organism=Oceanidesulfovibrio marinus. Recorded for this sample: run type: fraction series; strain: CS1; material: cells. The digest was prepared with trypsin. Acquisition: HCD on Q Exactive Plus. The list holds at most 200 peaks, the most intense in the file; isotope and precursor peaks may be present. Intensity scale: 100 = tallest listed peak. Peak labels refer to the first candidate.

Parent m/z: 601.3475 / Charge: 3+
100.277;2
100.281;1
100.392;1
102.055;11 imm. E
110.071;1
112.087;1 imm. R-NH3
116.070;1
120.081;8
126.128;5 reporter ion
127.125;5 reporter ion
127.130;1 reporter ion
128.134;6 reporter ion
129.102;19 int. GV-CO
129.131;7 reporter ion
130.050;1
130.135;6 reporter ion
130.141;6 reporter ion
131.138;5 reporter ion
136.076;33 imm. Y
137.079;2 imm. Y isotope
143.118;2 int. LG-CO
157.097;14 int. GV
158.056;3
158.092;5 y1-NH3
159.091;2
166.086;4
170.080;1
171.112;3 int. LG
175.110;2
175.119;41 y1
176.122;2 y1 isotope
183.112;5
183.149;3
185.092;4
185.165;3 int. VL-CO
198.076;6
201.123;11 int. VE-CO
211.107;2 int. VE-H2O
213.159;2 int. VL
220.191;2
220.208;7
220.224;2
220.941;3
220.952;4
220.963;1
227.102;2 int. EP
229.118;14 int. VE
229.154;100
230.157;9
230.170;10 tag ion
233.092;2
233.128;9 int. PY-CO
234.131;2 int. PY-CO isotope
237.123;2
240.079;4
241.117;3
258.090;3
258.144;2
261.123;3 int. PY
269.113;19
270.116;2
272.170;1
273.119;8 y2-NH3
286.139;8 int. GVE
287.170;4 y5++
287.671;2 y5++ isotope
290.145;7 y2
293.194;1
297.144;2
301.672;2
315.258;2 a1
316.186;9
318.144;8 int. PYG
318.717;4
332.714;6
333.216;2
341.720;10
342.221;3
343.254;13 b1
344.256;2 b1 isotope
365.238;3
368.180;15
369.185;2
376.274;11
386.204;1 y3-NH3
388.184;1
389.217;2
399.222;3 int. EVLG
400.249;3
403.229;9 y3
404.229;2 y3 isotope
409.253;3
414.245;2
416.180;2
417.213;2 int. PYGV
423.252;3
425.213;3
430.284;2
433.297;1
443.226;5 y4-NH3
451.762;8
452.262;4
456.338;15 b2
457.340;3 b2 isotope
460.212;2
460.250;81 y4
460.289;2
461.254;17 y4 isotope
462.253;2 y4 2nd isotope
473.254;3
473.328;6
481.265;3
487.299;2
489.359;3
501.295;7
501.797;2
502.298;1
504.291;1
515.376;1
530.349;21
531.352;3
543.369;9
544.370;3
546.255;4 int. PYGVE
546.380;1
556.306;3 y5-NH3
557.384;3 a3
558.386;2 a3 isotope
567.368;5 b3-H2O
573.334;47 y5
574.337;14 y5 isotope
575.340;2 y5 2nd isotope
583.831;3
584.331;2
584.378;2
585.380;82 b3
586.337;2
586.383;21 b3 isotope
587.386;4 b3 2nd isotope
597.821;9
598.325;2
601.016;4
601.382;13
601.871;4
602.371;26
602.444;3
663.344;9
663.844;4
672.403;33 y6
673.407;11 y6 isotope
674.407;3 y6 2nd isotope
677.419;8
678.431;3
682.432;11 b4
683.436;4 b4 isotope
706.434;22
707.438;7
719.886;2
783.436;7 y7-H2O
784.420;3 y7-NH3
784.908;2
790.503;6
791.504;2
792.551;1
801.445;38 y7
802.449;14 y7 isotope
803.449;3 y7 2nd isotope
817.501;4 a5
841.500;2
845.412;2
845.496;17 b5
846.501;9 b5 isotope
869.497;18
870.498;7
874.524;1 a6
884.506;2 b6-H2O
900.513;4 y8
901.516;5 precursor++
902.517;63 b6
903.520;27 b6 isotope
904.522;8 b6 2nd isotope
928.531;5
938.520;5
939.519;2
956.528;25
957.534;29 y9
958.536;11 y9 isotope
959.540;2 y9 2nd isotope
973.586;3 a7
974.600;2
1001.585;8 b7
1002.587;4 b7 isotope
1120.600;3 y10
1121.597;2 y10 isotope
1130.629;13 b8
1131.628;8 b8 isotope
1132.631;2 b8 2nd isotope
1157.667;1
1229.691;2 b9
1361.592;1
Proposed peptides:
1) (+229.16)-LLEPYGVEVLGLDR, 0.99
Modified residues: a TMT 6/10/11-plex tag on the N-terminus; Molecular formula: C80[13C]4H137N18[15N]O24; Theoretical neutral mass: 1801.0188 Da; Precursor mass error: +1.0 ppm; Explained intensity: 62%; Backbone bonds with an ion: 13 of 13; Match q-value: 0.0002; Precursor neutral mass: 1801.021 Da; Order taken from the database: none